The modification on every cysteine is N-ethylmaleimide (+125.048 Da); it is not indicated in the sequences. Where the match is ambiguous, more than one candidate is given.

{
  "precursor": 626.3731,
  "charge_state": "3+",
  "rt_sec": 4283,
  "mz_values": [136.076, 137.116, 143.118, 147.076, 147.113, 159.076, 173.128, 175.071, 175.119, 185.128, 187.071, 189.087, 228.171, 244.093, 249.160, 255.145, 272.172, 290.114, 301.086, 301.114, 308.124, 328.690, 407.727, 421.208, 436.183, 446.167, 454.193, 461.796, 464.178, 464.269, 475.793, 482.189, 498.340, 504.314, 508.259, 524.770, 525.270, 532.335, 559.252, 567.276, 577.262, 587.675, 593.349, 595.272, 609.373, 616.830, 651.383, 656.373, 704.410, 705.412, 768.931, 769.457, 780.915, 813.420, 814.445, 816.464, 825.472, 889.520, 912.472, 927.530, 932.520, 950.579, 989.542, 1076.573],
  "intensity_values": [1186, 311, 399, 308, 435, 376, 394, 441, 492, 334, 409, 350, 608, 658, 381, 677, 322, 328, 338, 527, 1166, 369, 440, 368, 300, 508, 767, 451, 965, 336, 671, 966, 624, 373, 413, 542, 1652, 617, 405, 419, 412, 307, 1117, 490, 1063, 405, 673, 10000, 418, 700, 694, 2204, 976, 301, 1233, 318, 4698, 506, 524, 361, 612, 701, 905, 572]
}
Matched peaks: immonium Y (136.08), y1 (147.11), b2 (228.17), y6++ (407.73), y7++ (464.27), b9++ (475.79), y4 (504.31), int. IYFT (525.27), b10++ (532.34), y15+++ (593.35), y5 (651.38), y13++ (768.93), y6 (814.45), y14-H2O++ (816.46), y14++ (825.47), y15++ (889.52), y7 (927.53), b9 (950.58)
Candidates: {"VKIDRPAGIIYFTQKK": "confident"}
Modifications: none
Formula: C88H145N23O22
Precursor error: +2.1 ppm
Matched intensity: 32%
Cleavages seen: 8 of 15
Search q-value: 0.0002
Species: Drosophila melanogaster
Precursor neutral mass: 1876.097 Da
Residues whose order the peaks leave open: D4-I9, T13-K15

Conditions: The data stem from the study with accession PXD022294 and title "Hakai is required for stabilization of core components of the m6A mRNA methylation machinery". The specimen is from Drosophila melanogaster. Sample conditions: strain: S2R+; material: cells; silac mix: Hakai knockdown (heavy) vs lacZ control knockdown (light), forward. The digest was prepared with trypsin. Instrument and fragmentation method: Q Exactive Plus, HCD.